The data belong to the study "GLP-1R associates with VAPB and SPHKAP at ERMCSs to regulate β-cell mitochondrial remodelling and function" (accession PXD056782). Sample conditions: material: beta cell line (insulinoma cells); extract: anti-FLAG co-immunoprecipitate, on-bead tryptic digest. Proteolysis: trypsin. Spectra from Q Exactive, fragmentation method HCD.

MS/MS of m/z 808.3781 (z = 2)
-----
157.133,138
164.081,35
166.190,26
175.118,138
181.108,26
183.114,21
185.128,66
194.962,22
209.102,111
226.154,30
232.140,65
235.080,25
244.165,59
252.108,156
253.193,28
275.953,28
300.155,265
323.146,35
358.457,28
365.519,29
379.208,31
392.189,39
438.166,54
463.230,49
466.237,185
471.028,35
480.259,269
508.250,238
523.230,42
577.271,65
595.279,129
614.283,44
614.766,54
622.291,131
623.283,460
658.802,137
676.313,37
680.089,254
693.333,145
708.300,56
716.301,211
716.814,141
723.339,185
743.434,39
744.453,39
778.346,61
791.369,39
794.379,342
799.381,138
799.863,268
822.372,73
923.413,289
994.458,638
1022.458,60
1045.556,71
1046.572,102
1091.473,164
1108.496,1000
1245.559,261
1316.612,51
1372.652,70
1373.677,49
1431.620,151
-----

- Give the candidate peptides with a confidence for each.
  {"AIDAHNAEAQESFGR": "near certain, 99%"}

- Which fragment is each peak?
    157.133 a2
  175.118 y1
  181.108 internal AH-CO
  185.128 b2
  209.102 internal AH
  232.140 y2
  252.108 internal HN
  300.155 b3
  323.146 internal AHN
  379.208 y3
  466.237 y4
  480.259 a5
  508.250 b5
  577.271 y5-H2O
  595.279 y5
  614.283 y11-H2O²⁺
  614.766 y11-NH3²⁺
  622.291 b6
  623.283 y11²⁺
  658.802 y12²⁺
  693.333 b7
  723.339 y6
  794.379 y7
  799.863 parent-NH3²⁺
  822.372 b8
  923.413 y8
  994.458 y9
  1091.473 y10-NH3
  1108.496 y10
  1245.559 y11
  1431.620 y13

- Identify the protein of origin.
  Kinesin family member 11 (Kif11, A0ABK0LIN8), residues 596 to 610; it is shared, with other genes numbering 1.